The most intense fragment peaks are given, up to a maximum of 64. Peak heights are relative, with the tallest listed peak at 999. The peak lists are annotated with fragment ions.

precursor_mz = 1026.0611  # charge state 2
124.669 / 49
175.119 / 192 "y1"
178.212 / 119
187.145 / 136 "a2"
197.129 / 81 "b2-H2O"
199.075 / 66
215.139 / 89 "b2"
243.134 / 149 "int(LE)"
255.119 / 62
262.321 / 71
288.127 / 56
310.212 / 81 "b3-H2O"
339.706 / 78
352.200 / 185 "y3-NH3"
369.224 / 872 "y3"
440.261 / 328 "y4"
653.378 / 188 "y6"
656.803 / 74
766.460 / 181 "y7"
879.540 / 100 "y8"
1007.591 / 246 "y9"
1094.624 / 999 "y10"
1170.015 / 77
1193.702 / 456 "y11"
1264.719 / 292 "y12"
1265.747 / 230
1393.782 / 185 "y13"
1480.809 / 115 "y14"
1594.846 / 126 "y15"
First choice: LTLENSEAVSQLLNVAPPR 99%
Mods: none; Chemical formula: C89H151N25O30; Calculated monoisotopic mass: 2050.1059 Da; Explained intensity: 85%; Bond coverage: 14 of 18; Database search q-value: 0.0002; Neutral mass: 2050.108 Da; Residues whose order the peaks leave open: L1-T2, L3-E4, N14-V15

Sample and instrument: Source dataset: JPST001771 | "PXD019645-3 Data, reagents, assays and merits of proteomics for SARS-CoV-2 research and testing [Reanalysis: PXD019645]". Experimental condition: material: cells. Cleavage enzyme: trypsin. Note that the instrument was Orbitrap Fusion Lumos.